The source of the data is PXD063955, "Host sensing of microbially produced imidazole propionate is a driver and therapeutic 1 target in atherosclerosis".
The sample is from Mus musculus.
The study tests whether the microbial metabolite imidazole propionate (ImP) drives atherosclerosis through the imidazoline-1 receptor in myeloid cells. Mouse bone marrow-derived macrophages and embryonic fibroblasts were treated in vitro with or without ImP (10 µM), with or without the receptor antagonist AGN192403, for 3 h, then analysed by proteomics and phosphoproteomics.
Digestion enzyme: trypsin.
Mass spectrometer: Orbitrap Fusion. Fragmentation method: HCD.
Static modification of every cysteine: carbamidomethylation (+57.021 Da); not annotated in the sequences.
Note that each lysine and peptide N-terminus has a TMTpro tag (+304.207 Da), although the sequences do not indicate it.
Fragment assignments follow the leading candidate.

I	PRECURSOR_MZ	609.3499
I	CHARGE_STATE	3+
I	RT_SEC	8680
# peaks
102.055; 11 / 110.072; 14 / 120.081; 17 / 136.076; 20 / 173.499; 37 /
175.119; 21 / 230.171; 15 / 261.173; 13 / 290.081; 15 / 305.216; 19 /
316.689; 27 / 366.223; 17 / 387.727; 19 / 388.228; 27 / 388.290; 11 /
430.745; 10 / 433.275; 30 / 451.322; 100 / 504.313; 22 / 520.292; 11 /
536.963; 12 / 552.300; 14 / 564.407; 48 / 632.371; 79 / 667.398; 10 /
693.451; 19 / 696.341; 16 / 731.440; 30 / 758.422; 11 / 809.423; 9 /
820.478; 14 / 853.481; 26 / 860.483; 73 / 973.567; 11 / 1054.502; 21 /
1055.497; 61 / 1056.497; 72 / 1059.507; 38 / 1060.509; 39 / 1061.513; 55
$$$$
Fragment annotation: 102.055 = imm. E, 305.216 = intact tag, 433.275 = b1, 451.322 = y1, 504.313 = b2, 564.407 = y2, 632.371 = b3, 693.451 = y3, 731.440 = b4, 853.481 = y4, 860.483 = b5, 973.567 = b6
Plausible peptides:
1. QAQVEICELK (99%)
Modifications: only the fixed ones
Elemental formula: C67[13C]14H138N16[15N]4O24S
Precursor mass error: +0.8 ppm
Intensity explained: 42%
Bond coverage: 9 of 9
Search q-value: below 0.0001
From protein: Golgb1 protein (Golgb1, B2RWW2)
Protein positions: 1445-1454
Organism: Mus musculus
Neutral mass: 1825.028 Da
Residues whose order the peaks leave open: none